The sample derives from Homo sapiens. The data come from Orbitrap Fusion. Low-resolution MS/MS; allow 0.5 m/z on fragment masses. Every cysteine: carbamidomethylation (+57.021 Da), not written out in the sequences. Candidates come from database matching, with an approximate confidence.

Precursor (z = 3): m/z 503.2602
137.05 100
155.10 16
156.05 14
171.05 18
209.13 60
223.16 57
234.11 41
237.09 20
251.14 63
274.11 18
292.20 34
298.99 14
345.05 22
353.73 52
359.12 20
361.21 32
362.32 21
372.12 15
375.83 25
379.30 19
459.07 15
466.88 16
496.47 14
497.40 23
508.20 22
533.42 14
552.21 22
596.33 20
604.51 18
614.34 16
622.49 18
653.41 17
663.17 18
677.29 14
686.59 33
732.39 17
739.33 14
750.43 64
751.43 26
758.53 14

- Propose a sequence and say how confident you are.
  HLQENK(+8)PTMEHK(+8) [0.99]

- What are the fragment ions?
  * 137.05 = y1-H2O
* 155.10 = y1
* 223.16 = a2
* 251.14 = b2
* 274.11 = y2-H2O
* 292.20 = y2
* 361.21 = b3-H2O
* 375.83 = y6²⁺
* 379.30 = b3
* 497.40 = precursor-H2O³⁺
* 508.20 = b4
* 552.21 = y4
* 622.49 = b5
* 653.41 = y5
* 750.43 = y6
* 751.43 = y6 isotope
* 758.53 = b6